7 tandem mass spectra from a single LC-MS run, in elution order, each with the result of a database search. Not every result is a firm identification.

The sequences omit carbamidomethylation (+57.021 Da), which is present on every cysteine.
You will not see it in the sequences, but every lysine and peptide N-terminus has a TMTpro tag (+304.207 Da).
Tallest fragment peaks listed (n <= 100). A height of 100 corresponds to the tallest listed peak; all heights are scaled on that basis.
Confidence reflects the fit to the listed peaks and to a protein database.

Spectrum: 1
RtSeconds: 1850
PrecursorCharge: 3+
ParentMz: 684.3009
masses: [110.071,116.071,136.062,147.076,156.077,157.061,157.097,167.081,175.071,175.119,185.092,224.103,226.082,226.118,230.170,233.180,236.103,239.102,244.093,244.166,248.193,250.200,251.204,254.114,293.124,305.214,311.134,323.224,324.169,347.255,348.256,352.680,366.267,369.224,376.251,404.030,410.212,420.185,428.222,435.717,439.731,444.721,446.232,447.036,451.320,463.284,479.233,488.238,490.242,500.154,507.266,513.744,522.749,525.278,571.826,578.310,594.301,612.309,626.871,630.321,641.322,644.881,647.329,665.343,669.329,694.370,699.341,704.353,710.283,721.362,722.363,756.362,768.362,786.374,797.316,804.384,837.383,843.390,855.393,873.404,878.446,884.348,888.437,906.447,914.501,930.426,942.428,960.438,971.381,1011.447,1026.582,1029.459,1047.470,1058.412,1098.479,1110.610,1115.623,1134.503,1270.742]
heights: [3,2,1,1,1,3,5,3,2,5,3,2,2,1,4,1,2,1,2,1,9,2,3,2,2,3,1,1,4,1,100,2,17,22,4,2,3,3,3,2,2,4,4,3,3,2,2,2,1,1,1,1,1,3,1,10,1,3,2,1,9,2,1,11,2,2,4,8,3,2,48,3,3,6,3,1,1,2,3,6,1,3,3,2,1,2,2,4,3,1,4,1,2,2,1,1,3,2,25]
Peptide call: ASDSGPSSSSSSSSS[Phospho]PPR
ID confidence: 0.85
Other candidates: ASDSGPSSSSSSSS[Phospho]SPPR (prob. 0.10)
The doubt is over which residue is modified.
Precursor mass error: -0.2 ppm; Observed mass: 2049.881 Da
Annotation (first sequence): [(175.12, "y1"), (369.22, "y3"), (710.28, "y6"), (797.32, "y7"), (884.35, "y8"), (971.38, "y9"), (1058.41, "y10"), (376.25, "b1"), (463.28, "b2"), (578.31, "b3"), (665.34, "b4"), (722.36, "b5"), (906.45, "b7"), (525.28, "y5-H3PO4"), (612.31, "y6-H3PO4"), (699.34, "y7-H3PO4"), (786.37, "y8-H3PO4"), (873.40, "y9-H3PO4"), (960.44, "y10-H3PO4"), (1047.47, "y11-H3PO4"), (1134.50, "y12-H3PO4"), (647.33, "b4-H2O"), (704.35, "b5-H2O"), (888.44, "b7-H2O"), (348.26, "a1"), (694.37, "a5"), (878.45, "a7"), (147.08, "internal SS-CO"), (157.06, "internal SS-H2O"), (157.10, "internal PS-CO"), (167.08, "internal PS-H2O"), (175.07, "internal SS"), (185.09, "internal PS"), (305.21, "whole tag")]

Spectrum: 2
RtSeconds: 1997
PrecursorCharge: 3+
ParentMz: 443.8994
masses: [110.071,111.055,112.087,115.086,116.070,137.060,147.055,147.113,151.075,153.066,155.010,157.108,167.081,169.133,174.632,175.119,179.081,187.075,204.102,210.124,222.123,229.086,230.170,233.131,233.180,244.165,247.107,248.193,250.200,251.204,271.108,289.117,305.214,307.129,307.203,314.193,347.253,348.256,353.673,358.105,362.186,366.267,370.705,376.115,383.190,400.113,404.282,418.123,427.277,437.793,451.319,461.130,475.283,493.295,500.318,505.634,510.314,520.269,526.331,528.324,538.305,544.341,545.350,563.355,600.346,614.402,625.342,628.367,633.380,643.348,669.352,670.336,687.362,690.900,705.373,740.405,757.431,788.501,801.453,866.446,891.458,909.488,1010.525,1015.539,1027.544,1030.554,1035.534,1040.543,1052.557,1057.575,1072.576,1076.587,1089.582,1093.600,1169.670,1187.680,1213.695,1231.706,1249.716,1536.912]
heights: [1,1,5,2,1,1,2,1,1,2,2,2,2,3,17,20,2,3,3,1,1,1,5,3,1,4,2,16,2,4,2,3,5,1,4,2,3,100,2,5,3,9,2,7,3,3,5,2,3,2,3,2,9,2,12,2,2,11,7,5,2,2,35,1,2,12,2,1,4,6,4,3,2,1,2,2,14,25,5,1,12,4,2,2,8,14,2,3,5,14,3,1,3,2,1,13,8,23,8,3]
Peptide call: TS[Phospho]PDTLRR
ID confidence: 0.65
Other candidates: T[Phospho]SPDTLRR (prob. 0.20)
The doubt is over which residue is modified.
Observed mass: 1328.676 Da
Annotation (first sequence): [(175.12, "y1"), (545.35, "y4"), (757.43, "y6"), (157.11, "y1-H2O"), (314.19, "y2-NH3"), (427.28, "y3-NH3"), (528.32, "y4-NH3"), (643.35, "y5-NH3"), (740.41, "y6-NH3"), (370.71, "y6-NH3^2"), (475.28, "b2-H3PO4"), (687.36, "b4-H3PO4"), (112.09, "immonium R-NH3"), (305.21, "whole tag")]

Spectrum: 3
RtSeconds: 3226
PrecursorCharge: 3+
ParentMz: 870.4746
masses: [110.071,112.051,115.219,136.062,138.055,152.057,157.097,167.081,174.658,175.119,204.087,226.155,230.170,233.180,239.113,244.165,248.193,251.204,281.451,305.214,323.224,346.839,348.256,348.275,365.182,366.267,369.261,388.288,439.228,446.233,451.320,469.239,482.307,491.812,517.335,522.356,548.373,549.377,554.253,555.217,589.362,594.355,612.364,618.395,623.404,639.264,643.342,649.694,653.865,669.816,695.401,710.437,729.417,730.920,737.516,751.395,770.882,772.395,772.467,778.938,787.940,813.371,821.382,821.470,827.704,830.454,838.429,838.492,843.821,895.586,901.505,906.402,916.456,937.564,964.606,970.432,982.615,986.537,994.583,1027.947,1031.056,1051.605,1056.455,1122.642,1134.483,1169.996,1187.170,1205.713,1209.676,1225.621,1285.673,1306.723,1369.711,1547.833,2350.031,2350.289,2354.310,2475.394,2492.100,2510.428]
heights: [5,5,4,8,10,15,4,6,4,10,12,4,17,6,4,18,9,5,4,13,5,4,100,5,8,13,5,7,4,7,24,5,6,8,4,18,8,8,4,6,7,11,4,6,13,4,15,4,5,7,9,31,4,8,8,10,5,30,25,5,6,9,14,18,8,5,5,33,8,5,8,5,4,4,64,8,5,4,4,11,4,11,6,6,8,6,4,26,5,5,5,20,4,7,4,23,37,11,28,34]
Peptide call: KTGSPGS[Phospho]PSAGGVQSTAK
ID confidence: 0.98
Precursor mass error: -0.9 ppm; Observed mass: 2608.402 Da
Annotation: [(451.32, "y1"), (522.36, "y2"), (623.40, "y3"), (710.44, "y4"), (838.49, "y5"), (937.56, "y6"), (994.58, "y7"), (1051.61, "y8"), (1122.64, "y9"), (1209.68, "y10"), (1306.72, "y11"), (653.87, "y11^2"), (737.52, "b1"), (369.26, "b1^2"), (895.59, "b3"), (982.62, "b4"), (491.81, "b4^2"), (821.47, "y5-NH3"), (964.61, "b4-H2O"), (1205.71, "b7-H3PO4"), (1285.67, "b7-H2O"), (643.34, "b7-H2O^2"), (695.40, "b9-H3PO4^2"), (730.92, "b10-H3PO4^2"), (787.94, "b12-H3PO4^2"), (901.51, "b14-H3PO4^2"), (1031.06, "b17-H3PO4^2"), (469.24, "internal PSAGGV"), (305.21, "whole tag")]

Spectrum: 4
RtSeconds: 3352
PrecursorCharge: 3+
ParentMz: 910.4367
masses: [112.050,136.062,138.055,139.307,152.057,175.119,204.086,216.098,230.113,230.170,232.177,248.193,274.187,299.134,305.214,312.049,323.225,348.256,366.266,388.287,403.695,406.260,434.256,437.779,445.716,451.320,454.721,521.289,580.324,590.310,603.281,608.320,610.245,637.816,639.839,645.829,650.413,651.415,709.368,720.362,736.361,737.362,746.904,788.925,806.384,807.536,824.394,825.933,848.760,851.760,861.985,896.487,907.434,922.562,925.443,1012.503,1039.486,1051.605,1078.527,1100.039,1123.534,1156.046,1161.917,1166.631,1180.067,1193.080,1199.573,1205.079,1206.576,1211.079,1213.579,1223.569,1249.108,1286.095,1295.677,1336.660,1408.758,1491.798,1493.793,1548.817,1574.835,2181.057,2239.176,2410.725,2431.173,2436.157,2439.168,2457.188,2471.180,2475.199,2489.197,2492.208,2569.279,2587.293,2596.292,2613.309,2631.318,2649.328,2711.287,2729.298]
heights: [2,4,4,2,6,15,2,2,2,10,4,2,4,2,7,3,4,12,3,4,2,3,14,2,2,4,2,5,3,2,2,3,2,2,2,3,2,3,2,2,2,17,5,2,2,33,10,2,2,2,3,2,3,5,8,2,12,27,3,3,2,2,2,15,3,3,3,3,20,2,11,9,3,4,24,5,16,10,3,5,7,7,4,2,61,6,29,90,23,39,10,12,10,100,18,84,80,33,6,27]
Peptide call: ESSESTNTT[Phospho]IEDEDTKVR
ID confidence: 0.90
Other candidates: ESSESTNT[Phospho]TIEDEDTKVR (prob. 0.10)
The doubt is over which residue is modified.
Precursor mass error: -2.0 ppm; Observed mass: 2728.288 Da
Annotation (first sequence): [(175.12, "y1"), (274.19, "y2"), (807.54, "y4"), (922.56, "y5"), (1051.61, "y6"), (1166.63, "y7"), (1295.68, "y8"), (1408.76, "y9"), (434.26, "b1"), (521.29, "b2"), (608.32, "b3"), (737.36, "b4"), (824.39, "b5"), (925.44, "b6"), (1039.49, "b7"), (1491.80, "y10-H3PO4"), (1012.50, "y15-H3PO4^2"), (590.31, "b3-H2O"), (806.38, "b5-H2O"), (907.43, "b6-H2O"), (1223.57, "b9-H3PO4"), (1336.66, "b10-H3PO4"), (2457.19, "b17-H3PO4"), (406.26, "a1"), (580.32, "a3"), (709.37, "a4"), (2729.30, "p"), (305.21, "whole tag")]

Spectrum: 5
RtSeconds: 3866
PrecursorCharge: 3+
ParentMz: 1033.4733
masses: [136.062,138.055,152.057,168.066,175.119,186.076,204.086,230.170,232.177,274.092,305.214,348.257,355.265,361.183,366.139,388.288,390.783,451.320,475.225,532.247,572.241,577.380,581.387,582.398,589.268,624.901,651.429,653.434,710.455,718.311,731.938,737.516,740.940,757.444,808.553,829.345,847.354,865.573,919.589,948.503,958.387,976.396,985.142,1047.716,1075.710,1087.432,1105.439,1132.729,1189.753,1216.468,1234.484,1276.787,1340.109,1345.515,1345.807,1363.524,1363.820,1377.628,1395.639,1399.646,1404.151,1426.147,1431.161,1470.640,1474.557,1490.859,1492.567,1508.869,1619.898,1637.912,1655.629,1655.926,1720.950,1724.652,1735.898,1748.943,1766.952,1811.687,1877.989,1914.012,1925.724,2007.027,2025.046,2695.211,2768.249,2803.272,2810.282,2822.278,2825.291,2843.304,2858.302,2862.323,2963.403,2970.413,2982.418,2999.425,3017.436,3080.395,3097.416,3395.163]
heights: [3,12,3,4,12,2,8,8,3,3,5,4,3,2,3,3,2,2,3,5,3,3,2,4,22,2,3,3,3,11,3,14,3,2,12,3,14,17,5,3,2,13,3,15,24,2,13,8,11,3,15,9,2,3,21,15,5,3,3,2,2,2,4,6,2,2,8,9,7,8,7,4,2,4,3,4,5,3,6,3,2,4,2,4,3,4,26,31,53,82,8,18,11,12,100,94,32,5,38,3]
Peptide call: KAGPLGGSS[Phospho]YEEEEEEEGGGGGER
ID confidence: 0.98
Precursor mass error: -1.0 ppm; Observed mass: 3097.398 Da
Annotation: [(175.12, "y1"), (361.18, "y3"), (475.23, "y5"), (532.25, "y6"), (589.27, "y7"), (718.31, "y8"), (847.35, "y9"), (976.40, "y10"), (1105.44, "y11"), (1234.48, "y12"), (1363.52, "y13"), (1492.57, "y14"), (1655.63, "y15"), (737.52, "b1"), (808.55, "b2"), (865.57, "b3"), (1075.71, "b5"), (1132.73, "b6"), (1189.75, "b7"), (1276.79, "b8"), (1735.90, "b11"), (572.24, "y7-NH3"), (829.35, "y9-H2O"), (958.39, "y10-H2O"), (1087.43, "y11-H2O"), (1216.47, "y12-H2O"), (1345.52, "y13-H2O"), (1474.56, "y14-H2O"), (1724.65, "y16-H3PO4"), (1811.69, "y17-H3PO4"), (1925.72, "y19-H3PO4"), (1345.81, "b9-H3PO4"), (1508.87, "b10-H3PO4"), (1637.91, "b11-H3PO4"), (1766.95, "b12-H3PO4"), (948.50, "b13-H3PO4^2"), (2025.05, "b14-H3PO4"), (1047.72, "a5"), (305.21, "whole tag")]

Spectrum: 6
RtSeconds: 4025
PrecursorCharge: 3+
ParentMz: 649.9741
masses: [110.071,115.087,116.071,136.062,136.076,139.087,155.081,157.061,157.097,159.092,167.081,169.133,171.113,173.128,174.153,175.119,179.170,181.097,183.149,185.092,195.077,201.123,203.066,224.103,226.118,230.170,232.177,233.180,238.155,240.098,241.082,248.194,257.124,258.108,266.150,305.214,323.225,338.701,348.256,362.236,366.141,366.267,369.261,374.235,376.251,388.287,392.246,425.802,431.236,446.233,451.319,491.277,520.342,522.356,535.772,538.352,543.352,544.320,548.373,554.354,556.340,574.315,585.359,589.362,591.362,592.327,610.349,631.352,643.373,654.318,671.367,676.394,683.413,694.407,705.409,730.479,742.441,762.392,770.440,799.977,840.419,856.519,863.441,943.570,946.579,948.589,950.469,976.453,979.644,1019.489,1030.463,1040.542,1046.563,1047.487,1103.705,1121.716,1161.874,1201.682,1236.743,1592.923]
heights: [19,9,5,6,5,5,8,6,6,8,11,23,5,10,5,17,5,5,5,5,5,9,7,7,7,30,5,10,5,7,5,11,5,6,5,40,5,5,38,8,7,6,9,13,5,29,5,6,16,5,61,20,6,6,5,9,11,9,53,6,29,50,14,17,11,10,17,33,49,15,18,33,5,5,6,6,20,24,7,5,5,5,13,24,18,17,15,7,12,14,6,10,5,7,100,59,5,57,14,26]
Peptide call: GET[Phospho]PVNSTM[Oxidation]SIGQAR
ID confidence: 0.45
Other candidates: GETPVNS[Phospho]TM[Oxidation]SIGQAR (prob. 0.30); GETPVNST[Phospho]M[Oxidation]SIGQAR (prob. 0.10)
The doubt is over which residue is modified.
Observed mass: 1946.900 Da
Annotation (first sequence): [(175.12, "y1"), (431.24, "y4"), (544.32, "y5"), (631.35, "y6"), (362.24, "b1"), (491.28, "b2"), (574.32, "b3-H3PO4"), (671.37, "b4-H3PO4"), (770.44, "b5-H3PO4"), (305.21, "whole tag")]

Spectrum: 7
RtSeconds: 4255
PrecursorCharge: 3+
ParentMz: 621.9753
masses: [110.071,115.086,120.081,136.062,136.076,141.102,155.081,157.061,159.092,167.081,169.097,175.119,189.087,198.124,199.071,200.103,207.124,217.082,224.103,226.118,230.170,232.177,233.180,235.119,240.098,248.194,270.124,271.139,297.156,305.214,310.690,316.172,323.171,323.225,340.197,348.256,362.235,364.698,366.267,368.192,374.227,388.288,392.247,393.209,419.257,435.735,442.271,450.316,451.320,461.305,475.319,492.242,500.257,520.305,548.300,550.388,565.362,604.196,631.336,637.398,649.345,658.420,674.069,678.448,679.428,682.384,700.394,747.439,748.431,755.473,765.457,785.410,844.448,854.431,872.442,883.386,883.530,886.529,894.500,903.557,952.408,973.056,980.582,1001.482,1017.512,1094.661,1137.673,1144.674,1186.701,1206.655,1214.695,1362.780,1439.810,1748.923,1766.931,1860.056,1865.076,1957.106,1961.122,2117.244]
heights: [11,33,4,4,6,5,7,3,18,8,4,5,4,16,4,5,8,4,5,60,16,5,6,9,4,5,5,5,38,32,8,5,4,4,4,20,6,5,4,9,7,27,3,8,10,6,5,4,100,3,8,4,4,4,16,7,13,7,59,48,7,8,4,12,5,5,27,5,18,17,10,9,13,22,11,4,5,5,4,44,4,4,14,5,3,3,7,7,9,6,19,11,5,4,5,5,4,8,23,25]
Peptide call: GGET[Phospho]PGSEQWK
ID confidence: 0.99
Precursor mass error: -1.1 ppm; Observed mass: 1862.904 Da
Annotation: [(451.32, "y1"), (637.40, "y2"), (765.46, "y3"), (894.50, "y4"), (362.24, "b1"), (419.26, "b2"), (548.30, "b3"), (883.39, "b6"), (310.69, "y2-NH3^2"), (748.43, "y3-NH3"), (631.34, "b4-H3PO4"), (785.41, "b6-H3PO4"), (872.44, "b7-H3PO4"), (952.41, "b7-H2O"), (1001.48, "b8-H3PO4"), (520.31, "a3"), (159.09, "immonium W"), (305.21, "whole tag")]

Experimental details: The sample comes from Rattus norvegicus. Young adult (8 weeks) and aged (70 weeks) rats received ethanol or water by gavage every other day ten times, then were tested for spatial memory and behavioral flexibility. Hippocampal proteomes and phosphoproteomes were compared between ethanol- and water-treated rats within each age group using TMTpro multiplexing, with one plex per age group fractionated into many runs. Conditions of this sample: material: hippocampus; time: aged (70 weeks old at start); extract: phosphopeptide enrichment; tmt mix: ethanol gavage and water gavage rats; fraction: 5. Peptides were produced with trypsin as the protease. Measurements were performed with Q Exactive HF as the instrument.